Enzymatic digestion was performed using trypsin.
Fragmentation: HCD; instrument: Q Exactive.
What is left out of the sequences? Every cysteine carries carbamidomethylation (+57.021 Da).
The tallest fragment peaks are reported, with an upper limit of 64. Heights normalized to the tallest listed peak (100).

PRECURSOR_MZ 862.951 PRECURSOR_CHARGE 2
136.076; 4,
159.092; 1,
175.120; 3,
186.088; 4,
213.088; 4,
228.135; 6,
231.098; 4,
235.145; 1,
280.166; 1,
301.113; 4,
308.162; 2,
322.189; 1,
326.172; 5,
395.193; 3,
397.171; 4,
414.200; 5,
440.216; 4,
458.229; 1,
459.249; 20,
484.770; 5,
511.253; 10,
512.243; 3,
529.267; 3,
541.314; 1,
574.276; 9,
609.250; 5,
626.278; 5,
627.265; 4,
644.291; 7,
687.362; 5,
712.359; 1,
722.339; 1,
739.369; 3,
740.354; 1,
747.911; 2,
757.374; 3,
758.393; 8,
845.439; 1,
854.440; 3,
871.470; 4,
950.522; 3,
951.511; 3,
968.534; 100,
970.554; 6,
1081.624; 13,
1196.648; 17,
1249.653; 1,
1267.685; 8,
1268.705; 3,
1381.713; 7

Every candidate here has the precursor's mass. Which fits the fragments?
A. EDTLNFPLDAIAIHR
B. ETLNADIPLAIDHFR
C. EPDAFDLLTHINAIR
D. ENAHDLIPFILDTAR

Option B, ETLNADIPLAIDHFR. Matched b and y ions per candidate: 1 for A, 21 for B, 1 for C and 1 for D.

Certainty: 99%
Fragment ions: {"175.120": "y1", "322.189": "y2", "459.249": "y3", "574.276": "y4", "687.362": "y5", "758.393": "y6", "871.470": "y7", "968.534": "y8", "484.770": "y8^2", "1081.624": "y9", "541.314": "y9^2", "1196.648": "y10", "1267.685": "y11", "1381.713": "y12", "747.911": "y13^2", "231.098": "b2", "458.229": "b4", "529.267": "b5", "644.291": "b6", "757.374": "b7", "854.440": "b8", "950.522": "y8-H2O", "951.511": "y8-NH3", "213.088": "b2-H2O", "326.172": "b3-H2O", "440.216": "b4-H2O", "511.253": "b5-H2O", "512.243": "b5-NH3", "626.278": "b6-H2O", "627.265": "b6-NH3", "739.369": "b7-H2O", "740.354": "b7-NH3", "1249.653": "b12-NH3", "186.088": "internal NA", "228.135": "internal LN", "414.200": "internal LNAD"}